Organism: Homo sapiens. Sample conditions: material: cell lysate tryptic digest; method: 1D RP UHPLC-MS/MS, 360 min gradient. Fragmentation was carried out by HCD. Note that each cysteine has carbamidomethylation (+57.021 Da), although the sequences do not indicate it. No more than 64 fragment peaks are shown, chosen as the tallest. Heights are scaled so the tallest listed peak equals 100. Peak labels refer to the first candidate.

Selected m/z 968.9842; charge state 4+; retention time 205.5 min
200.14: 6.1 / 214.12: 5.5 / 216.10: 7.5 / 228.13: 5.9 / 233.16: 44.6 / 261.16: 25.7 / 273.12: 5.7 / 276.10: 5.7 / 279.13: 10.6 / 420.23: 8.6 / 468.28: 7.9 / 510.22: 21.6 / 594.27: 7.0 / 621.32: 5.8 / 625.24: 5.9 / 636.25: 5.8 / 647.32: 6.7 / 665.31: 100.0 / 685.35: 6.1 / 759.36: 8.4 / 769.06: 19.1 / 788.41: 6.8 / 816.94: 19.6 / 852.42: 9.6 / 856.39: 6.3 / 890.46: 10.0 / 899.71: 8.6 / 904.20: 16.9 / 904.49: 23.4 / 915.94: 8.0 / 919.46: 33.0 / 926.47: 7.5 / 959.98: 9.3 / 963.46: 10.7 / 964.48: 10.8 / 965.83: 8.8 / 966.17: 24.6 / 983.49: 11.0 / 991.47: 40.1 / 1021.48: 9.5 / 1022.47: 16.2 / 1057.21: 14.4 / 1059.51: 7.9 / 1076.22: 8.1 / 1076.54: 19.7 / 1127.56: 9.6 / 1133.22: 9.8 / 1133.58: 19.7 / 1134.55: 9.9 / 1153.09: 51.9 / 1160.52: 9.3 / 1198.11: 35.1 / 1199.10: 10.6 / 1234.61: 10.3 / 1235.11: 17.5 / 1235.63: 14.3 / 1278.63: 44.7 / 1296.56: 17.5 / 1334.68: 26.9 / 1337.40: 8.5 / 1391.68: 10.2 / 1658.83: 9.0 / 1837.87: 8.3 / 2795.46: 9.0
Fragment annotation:
m/z 1153.09: y20(2+)
m/z 233.16: a2
m/z 991.47: y8
m/z 919.46: y16(2+)
m/z 1334.68: y23(2+)
m/z 261.16: b2
m/z 966.17: y25(3+)+i
m/z 769.06: y20(3+)
m/z 1235.11: y21(2+)+i
m/z 983.49: y17(2+)
m/z 964.48: precursor-NH3(4+)
m/z 1234.61: y21(2+)
m/z 852.42: y22(3+)
m/z 965.83: y25(3+)
m/z 420.23: y3
m/z 1837.87: y16
m/z 468.28: PELK internal
m/z 647.32: b6
m/z 273.12: TNG internal
Suggested sequence: FLTNGNGCINILSYPELKPVQSINAHPSNCICIK as its M+1 isotope (prob. 30%); FLTN[+0.9840]GNGCINILSYPELKPVQSINAHPSNCICIK (prob. 20%); FLTNGN[+0.9840]GCINILSYPELKPVQSINAHPSNCICIK (prob. 20%); FLTNGNGCIN[+0.9840]ILSYPELKPVQSINAHPSNCICIK (prob. 20%)
From protein: THO complex subunit 3 (THOC3, Q96J01)
Measured neutral mass: 3871.908 Da (M+1 peak)